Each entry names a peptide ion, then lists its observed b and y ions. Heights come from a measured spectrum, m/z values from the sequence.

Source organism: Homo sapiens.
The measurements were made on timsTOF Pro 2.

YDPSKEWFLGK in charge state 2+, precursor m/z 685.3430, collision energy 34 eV
376.150 54 b3
463.182 71 b4
464.287 67 y4
591.277 25 b5
650.366 54 y5
720.320 30 b6
779.409 49 y6
906.399 20 b7
907.504 43 y7
994.536 39 y8
1053.468 22 b8
1091.588 100 y9
1166.552 36 b9
1206.615 26 y10
1223.573 21 b10

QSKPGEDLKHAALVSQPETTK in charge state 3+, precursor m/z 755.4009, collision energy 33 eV
441.246 38 b4
478.251 58 y4
575.304 77 y5
596.309 100 b11^2
631.828 53 b12^2
641.344 74 y12^2
688.370 86 b13^2
703.362 31 y6
705.391 38 y13^2
737.904 55 b14^2
761.933 44 y14^2
790.394 65 y7
819.446 57 y15^2
845.450 11 b16^2
855.421 49 b8
889.463 38 y8
961.005 56 y18^2
983.516 84 b9
1009.021 60 b19^2
1025.052 50 y19^2
1073.584 63 y10
1144.621 28 y11

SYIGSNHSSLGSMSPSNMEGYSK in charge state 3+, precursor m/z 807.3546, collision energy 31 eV
251.103 55 b2
364.187 33 b3
397.208 37 y3
454.230 69 y4
506.724 100 y9^2
523.749 54 b10^2
550.240 42 y10^2
583.272 28 y5
595.775 40 b12^2
661.296 32 b13^2
687.787 66 y13^2
704.812 61 b14^2
714.313 23 y6
744.329 38 y14^2
753.338 40 b15^2
828.356 53 y7
915.388 35 y8
919.396 15 b18^2
933.406 42 b9
983.917 55 b19^2
1012.428 68 b20^2
1012.440 41 y9
1028.939 46 y20^2
1046.490 40 b10
1085.481 24 y21^2
1099.472 46 y10
1230.513 16 y11
1321.584 26 b13
1408.616 36 b14

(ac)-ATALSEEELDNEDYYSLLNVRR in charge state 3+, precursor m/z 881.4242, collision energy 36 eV
215.103 44 b2
286.140 100 b3
399.224 46 b4
486.256 60 b5
510.801 43 y8^2
544.331 28 y4
615.298 6 b6
649.846 20 y10^2
714.367 58 y11^2
744.341 14 b7
771.389 47 y12^2
828.902 31 y13^2
873.384 21 b8
885.444 27 y14^2
949.966 60 y15^2
986.468 31 b9
1014.487 44 y16^2
1079.008 17 y17^2
1101.495 6 b10
1122.524 93 y18^2
1179.066 45 y19^2
1183.658 34 y9
1214.585 42 y20^2
1265.109 27 y21^2

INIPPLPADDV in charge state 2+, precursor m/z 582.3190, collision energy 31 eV
438.271 81 b4
516.230 100 y5
726.367 73 y7
823.420 38 y8
931.525 56 b9
936.504 52 y9

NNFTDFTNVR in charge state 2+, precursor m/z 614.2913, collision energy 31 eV
229.093 40 b2
274.187 30 y2
376.162 26 b3
388.230 20 y3
477.209 25 b4
489.278 38 y4
592.236 13 b5
636.346 33 y5
739.305 11 b6
751.373 68 y6
840.352 16 b7
852.421 100 y7
999.489 35 y8
1113.532 13 y9

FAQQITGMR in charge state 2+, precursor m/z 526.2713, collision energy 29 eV
219.113 29 b2
306.159 21 y2
347.171 35 b3
363.181 47 y3
464.229 57 y4
475.230 24 b4
577.313 100 y5
588.314 20 b5
689.362 18 b6
705.371 93 y6
746.383 18 b7
833.430 69 y7
904.467 59 y8

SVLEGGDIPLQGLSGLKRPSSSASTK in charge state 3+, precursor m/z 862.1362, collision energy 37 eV
300.192 29 b3
335.193 4 y3
429.234 43 b4
486.256 23 b5
543.277 37 b6
609.844 17 y12^2
653.360 18 y13^2
658.304 38 b7
738.412 27 y15^2
771.388 32 b8
802.442 29 y16^2
858.984 21 y17^2
907.510 100 y18^2
911.015 36 b18^2
920.480 25 y9
964.052 50 y19^2
981.525 26 b10
1021.566 37 y20^2
1046.573 5 b21^2
1050.076 19 y21^2
1078.587 43 y22^2
1090.089 39 b22^2
1109.584 19 b11
1143.108 32 y23^2
1199.651 14 y24^2
1218.680 17 y12
1219.648 39 b25^2
1475.818 26 y15

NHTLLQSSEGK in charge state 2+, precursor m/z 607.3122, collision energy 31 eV
204.134 56 y2
252.109 100 b2
333.177 45 y3
353.157 60 b3
420.209 71 y4
507.241 77 y5
579.325 41 b5
635.299 29 y6
707.383 13 b6
748.384 60 y7
861.468 76 y8
881.448 56 b8
962.515 71 y9
1010.490 29 b9

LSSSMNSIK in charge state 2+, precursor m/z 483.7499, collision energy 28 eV
201.123 15 b2
260.197 6 y2
375.187 2 b4
461.272 6 y4
506.228 4 b5
592.312 21 y5
620.271 8 b6
679.344 28 y6
707.303 11 b7
766.376 71 y7
820.387 4 b8
853.408 100 y8

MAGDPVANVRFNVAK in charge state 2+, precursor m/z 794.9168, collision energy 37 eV
218.150 71 y2
375.133 96 b4
571.254 100 b6
578.330 42 y5
947.542 28 y8
1011.504 72 b10
1018.579 54 y9
1117.648 15 y10
1214.700 86 y11
1371.684 49 b13
1386.749 94 y13
1442.721 60 b14

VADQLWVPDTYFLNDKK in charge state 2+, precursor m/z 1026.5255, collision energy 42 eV
390.235 95 y3
414.198 69 b4
617.362 77 y5
713.362 63 b6
764.430 12 y6
812.430 72 b7
1024.510 13 b9
1028.541 100 y8
1240.621 76 y10
1339.689 13 y11

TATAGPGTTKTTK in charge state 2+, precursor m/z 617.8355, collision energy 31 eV
349.208 25 y3
402.198 53 b5
833.473 55 y8
886.463 72 b10
890.494 100 y9
961.531 51 y10
987.511 80 b11
1062.579 26 y11
1088.558 66 b12